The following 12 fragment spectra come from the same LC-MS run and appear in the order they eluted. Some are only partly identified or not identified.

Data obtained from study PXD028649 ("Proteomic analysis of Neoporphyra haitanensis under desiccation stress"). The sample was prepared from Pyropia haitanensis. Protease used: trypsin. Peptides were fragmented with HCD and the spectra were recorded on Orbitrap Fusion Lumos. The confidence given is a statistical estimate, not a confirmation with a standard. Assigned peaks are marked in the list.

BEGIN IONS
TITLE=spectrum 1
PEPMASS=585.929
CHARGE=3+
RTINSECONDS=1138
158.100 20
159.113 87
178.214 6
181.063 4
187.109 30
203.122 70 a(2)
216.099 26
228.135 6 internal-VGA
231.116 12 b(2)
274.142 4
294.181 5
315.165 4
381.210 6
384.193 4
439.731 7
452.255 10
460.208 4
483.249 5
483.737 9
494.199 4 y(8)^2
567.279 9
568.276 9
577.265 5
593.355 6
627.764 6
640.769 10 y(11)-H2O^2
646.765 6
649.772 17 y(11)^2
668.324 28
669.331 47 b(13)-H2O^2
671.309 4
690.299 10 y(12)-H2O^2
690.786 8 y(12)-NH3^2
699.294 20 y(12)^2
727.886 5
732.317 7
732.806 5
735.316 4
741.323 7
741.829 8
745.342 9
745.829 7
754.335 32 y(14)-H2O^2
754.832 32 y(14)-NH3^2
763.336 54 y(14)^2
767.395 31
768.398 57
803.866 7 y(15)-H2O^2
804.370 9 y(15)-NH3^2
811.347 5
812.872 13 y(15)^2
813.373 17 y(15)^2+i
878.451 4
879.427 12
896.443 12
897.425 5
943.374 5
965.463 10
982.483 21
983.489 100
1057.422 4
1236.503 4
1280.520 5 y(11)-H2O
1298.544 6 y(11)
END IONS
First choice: MVGAVPVDGYQHTESK with a calcium ion in place of two protons (+37.947 Da); the site is not settled (confidence 30%); else other (confidence 70%)

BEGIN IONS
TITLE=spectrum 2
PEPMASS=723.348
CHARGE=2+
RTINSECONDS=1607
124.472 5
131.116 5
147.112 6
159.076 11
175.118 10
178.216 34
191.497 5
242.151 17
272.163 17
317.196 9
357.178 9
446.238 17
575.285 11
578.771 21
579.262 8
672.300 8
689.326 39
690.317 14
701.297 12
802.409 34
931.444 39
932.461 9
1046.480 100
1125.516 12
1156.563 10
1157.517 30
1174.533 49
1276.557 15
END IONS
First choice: no confident match

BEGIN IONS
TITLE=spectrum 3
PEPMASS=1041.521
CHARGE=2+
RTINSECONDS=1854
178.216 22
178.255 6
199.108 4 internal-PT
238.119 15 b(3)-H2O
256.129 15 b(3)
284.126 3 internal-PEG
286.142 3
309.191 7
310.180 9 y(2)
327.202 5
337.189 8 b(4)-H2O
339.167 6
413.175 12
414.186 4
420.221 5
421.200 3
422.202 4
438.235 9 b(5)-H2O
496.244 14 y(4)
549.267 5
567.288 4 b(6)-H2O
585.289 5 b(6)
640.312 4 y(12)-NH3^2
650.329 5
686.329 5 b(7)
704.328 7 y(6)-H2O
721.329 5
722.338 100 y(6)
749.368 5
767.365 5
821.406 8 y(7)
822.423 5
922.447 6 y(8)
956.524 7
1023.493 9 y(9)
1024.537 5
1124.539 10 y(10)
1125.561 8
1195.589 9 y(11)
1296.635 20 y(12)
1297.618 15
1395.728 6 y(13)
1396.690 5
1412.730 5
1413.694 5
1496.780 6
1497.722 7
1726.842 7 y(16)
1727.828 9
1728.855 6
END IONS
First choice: GPTVTETVTATTTVPEGEYK isolated at M+1 (confidence 99%)
Formula: C90H145N21O35
Intensity explained: 60%
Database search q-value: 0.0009
Stretches of unproven order: G1-T3, T5-E6, P15-E16, G17-E18, Y19-K20

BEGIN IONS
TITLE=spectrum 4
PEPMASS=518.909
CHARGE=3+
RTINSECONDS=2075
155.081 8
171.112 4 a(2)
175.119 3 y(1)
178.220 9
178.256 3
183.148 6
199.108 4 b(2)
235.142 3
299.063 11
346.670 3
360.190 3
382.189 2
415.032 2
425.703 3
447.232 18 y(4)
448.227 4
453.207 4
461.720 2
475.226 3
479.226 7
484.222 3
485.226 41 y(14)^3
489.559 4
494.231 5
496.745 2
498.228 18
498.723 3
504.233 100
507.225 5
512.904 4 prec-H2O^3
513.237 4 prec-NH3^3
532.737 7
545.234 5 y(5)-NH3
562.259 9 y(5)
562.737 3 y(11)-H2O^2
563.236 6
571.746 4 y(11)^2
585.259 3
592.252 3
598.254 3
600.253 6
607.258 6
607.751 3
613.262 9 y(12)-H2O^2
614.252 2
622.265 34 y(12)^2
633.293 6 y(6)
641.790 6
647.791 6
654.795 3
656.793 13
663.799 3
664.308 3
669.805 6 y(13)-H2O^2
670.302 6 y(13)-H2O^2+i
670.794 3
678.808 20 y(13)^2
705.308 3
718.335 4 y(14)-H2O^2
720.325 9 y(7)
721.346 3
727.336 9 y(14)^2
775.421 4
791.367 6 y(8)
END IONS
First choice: TPITEAIASADSQGR plus a calcium ion in place of two protons (+37.947 Da), site not determined (confidence 90%)

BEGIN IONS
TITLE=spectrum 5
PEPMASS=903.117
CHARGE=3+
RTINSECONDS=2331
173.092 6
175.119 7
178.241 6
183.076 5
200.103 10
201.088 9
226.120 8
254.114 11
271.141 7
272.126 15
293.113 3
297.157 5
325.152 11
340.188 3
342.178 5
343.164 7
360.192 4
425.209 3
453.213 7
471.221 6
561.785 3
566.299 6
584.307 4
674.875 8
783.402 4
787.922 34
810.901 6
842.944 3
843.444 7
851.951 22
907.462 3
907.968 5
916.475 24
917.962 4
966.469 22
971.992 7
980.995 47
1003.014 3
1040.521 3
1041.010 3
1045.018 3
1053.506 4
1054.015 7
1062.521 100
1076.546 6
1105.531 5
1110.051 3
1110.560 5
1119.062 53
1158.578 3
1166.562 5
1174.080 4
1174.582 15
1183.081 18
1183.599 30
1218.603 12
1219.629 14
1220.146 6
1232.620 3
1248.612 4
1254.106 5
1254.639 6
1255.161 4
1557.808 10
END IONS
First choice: unknown

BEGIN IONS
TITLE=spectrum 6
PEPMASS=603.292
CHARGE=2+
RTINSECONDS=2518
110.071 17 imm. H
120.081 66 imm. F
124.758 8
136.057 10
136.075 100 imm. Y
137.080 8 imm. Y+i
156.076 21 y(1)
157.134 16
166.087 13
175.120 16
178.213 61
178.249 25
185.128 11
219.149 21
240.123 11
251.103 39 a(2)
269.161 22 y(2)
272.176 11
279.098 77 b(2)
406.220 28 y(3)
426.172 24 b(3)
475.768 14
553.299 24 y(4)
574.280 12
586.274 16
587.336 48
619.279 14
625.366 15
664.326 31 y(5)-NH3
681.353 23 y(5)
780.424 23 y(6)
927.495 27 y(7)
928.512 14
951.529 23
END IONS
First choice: YDFVQFHLH (confidence 99%)
Formula: C59H76N14O14
Intensity explained: 59%
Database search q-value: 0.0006
Stretches of unproven order: Y1-D2

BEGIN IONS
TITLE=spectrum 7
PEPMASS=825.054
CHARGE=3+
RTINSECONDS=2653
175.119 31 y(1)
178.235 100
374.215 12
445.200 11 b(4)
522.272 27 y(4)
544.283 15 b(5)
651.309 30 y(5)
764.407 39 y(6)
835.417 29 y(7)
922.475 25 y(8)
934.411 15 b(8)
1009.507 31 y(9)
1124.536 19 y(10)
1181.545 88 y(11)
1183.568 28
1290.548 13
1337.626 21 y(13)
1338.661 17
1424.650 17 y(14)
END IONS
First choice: TSQQVN(+0.98)QM(+15.99)ISGVGDSSALEAFER isolated at M+2 (confidence 70%); else TSQQVNQ(+0.98)M(+15.99)ISGVGDSSALEAFER isolated at M+2 (confidence 15%)

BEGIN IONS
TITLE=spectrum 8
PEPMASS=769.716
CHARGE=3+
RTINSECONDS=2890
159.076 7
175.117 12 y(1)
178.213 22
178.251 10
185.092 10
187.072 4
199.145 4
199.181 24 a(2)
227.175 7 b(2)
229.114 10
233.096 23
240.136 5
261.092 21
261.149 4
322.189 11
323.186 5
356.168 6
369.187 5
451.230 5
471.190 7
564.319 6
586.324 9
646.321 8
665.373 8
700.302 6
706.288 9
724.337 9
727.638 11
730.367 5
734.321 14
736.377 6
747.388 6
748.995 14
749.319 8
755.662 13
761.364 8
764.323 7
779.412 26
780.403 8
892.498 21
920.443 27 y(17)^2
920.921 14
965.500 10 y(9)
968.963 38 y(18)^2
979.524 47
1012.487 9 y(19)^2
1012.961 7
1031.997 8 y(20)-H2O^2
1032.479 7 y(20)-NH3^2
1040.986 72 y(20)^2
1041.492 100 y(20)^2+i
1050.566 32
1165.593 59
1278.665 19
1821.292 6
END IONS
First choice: LIGSPPGYVGYSEGGYLTEAVR, carrying a sodium ion in place of a proton (+21.982 Da) at an undetermined site (confidence 40%); else other (confidence 60%)

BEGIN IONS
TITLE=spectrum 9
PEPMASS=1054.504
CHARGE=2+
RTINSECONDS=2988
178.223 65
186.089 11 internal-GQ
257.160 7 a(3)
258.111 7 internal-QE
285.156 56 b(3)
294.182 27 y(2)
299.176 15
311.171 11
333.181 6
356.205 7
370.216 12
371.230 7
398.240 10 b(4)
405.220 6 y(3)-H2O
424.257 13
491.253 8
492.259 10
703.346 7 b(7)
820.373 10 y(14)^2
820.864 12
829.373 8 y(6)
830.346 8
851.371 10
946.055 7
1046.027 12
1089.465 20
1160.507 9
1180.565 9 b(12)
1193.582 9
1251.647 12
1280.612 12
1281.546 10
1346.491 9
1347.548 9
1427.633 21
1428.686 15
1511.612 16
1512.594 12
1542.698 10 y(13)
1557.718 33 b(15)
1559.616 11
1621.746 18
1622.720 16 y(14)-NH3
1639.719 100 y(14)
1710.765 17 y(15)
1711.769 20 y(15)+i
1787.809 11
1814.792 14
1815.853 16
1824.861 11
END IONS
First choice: VGQLAPDFSATAVYDQEFK with a sodium ion in place of a proton (+21.982 Da) (unlocalised) (confidence 90%)

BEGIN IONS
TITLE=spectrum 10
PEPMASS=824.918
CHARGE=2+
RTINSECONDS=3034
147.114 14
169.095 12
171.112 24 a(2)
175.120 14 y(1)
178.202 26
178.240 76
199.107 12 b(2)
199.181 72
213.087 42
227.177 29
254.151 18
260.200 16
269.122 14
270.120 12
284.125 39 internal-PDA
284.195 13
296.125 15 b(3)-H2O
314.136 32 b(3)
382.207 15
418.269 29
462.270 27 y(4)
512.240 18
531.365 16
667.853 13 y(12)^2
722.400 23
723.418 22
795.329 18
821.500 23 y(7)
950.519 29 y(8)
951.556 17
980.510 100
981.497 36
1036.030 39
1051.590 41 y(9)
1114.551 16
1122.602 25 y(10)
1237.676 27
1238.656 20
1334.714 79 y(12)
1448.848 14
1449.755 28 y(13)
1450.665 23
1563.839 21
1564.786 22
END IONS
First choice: TPDPDATEVFISLSR isolated at M+1 (confidence 99%)
Formula: C72H114N18O26
Intensity explained: 33%
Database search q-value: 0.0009
Stretches of unproven order: T1-P2, P4-D5, V9-I11, S12-S14

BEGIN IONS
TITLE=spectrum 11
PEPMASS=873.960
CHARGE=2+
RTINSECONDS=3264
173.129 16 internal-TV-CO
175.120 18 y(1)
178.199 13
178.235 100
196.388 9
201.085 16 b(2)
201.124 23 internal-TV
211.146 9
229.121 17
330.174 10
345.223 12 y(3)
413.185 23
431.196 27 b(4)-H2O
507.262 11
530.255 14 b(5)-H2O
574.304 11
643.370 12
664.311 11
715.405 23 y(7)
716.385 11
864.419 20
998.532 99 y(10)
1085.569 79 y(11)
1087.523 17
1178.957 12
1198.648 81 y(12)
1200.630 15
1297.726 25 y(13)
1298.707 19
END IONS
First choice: EAFTVLSPADAVAEIGR isolated at M+1 (confidence 99%)
Formula: C77H124N20O26
Intensity explained: 57%
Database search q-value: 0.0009
Stretches of unproven order: E1-A2, F3-T4, P8-D10, A11-E14, I15-G16

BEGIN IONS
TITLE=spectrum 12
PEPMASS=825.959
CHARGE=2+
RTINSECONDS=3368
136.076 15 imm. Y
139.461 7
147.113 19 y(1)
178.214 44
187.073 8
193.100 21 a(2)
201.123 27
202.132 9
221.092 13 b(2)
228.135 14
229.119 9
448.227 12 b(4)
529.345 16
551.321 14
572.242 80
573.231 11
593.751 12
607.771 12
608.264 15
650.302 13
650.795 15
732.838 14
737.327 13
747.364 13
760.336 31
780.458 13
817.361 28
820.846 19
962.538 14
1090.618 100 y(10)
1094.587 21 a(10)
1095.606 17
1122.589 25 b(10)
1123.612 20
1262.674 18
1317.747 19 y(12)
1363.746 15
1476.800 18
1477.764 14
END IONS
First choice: GYLNLPSEIIPATLK + a sodium ion in place of a proton (+21.982 Da) (site open) (confidence 40%); else other (confidence 60%)